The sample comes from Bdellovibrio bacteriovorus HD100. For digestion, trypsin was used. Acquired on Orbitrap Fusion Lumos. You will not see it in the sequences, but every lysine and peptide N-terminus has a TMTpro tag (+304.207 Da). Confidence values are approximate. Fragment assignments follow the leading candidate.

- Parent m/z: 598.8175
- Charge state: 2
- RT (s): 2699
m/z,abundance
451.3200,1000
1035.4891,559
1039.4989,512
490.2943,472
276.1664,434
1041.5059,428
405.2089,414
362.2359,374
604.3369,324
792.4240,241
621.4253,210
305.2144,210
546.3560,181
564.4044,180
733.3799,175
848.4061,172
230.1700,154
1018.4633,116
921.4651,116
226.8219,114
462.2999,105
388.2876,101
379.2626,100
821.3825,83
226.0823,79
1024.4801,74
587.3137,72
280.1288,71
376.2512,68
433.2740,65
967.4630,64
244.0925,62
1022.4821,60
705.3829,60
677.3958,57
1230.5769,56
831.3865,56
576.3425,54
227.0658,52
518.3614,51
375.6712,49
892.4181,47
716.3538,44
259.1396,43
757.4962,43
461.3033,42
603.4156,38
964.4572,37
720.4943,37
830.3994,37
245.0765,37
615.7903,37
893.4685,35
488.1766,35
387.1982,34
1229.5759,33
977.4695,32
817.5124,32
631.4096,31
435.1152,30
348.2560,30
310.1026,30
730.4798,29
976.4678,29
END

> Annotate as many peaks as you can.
[(259.14, "y2-NH3"), (276.17, "y2"), (305.21, "cleaved tag"), (348.26, "a1"), (376.25, "b1"), (387.20, "y3-H2O"), (405.21, "y3"), (433.27, "b2"), (518.36, "a3"), (546.36, "b3"), (677.40, "b4"), (792.42, "b5"), (821.38, "y7"), (893.47, "a6"), (921.47, "b6")]

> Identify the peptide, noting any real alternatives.
AGIMDETR
Conf.: 99%
Runners-up: n/a

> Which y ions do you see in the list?
y2, y3 and y7.

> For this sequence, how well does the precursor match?
The mass error is +1.1 ppm, as the calculated m/z is 598.8169.